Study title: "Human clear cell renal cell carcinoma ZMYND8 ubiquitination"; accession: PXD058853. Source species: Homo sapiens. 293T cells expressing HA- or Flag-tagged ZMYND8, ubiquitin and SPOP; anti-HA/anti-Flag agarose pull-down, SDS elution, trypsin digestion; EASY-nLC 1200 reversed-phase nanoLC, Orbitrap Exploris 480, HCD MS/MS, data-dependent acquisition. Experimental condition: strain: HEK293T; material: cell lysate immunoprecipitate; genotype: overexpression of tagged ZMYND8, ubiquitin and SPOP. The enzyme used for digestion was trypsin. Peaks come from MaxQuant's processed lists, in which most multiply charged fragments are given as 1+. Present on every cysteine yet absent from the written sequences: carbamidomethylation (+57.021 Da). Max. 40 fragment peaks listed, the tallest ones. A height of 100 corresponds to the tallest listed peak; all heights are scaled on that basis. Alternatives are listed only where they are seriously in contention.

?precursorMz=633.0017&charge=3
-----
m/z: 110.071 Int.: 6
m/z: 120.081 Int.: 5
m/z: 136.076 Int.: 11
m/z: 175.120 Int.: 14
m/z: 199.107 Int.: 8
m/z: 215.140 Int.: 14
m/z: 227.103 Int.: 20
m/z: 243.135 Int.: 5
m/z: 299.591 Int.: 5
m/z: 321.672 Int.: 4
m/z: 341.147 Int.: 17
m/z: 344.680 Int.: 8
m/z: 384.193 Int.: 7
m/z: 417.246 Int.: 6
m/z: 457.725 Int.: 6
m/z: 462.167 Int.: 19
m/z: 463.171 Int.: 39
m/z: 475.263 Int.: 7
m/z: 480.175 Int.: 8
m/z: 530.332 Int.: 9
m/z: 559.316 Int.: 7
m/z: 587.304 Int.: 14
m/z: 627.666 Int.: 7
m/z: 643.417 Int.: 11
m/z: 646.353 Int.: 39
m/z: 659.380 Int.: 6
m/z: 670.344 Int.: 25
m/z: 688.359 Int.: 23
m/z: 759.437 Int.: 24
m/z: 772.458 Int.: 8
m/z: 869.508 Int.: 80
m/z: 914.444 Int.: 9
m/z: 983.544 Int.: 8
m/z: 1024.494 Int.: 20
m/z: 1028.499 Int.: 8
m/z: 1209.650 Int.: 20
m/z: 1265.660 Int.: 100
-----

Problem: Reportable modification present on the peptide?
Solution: No reportable modification.

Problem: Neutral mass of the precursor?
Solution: Applying (m/z − 1.00728) × 3 yields 1895.983 Da.

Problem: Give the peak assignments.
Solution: 110.071 imm H, 175.120 y1, 341.147 internal-PEN, 344.680 b7++, 457.725 b9++, 530.332 y4, 587.304 b6, 643.417 y5, 670.344 b7-H2O, 688.359 b7, 772.458 y6, 869.508 y7, 914.444 b9, 983.544 y8, 1028.499 b10, 1209.650 y10

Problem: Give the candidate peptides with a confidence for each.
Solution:
- HHLGAATPENPEIELLR [99%]

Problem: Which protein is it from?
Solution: c-Myc-binding protein (MYCBP, Q99417), residues 50 to 66.

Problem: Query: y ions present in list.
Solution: y1, y4, y5, y6, y7, y8 and y10.

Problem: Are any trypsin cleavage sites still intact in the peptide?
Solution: No site was missed.